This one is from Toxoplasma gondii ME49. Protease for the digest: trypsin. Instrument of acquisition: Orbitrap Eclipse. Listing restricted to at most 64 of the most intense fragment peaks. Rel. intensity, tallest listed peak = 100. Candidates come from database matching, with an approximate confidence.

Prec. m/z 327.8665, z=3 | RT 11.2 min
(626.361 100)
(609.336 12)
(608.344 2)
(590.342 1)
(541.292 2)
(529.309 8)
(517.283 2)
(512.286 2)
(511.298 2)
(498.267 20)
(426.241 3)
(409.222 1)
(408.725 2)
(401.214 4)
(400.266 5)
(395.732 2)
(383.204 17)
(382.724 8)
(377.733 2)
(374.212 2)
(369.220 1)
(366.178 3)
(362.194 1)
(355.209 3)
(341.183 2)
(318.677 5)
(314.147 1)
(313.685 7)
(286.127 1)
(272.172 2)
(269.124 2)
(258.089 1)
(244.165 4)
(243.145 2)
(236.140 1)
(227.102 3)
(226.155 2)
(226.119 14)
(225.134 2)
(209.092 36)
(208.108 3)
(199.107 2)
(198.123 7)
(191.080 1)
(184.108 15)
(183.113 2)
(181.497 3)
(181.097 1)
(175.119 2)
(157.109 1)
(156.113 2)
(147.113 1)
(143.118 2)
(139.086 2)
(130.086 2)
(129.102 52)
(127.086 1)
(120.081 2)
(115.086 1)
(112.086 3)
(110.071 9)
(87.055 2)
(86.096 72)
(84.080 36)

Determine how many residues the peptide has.
Its length is 8 residues.

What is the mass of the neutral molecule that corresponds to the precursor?
980.578 Da. Working: subtract the proton mass 1.00728 from the m/z, then multiply by 3.

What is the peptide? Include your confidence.
INKPERPK [0.99]

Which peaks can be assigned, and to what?
y1	147.113
y2	244.165
y3	400.266
y4	529.309
y5	626.361
y5^2	313.685
y6^2	377.733
y1-H2O	129.102
y1-NH3	130.086
y2-H2O	226.155
y4-H2O	511.298
y4-NH3	512.286
y5-NH3	609.336
y6-NH3^2	369.220
y7-NH3^2	426.241
internal-PE-CO	199.107
internal-PE-H2O	209.092
internal-PE	227.102
internal-NK	243.145
internal-PER	383.204
K-NH3 immonium	84.080
L/I immonium	86.096
N immonium	87.055
R-NH3 immonium	112.086

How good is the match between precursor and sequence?
Since the calculated m/z is 327.8662, the error works out to +1.0 ppm.

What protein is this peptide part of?
S15 sporozoite-expressed protein (TGME49_216650, A0A125YPG1), residues 345 to 352.

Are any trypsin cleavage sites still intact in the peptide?
None.

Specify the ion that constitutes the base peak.
m/z 626.361, ion y5, the last 5 residues (PERPK), charge 1+.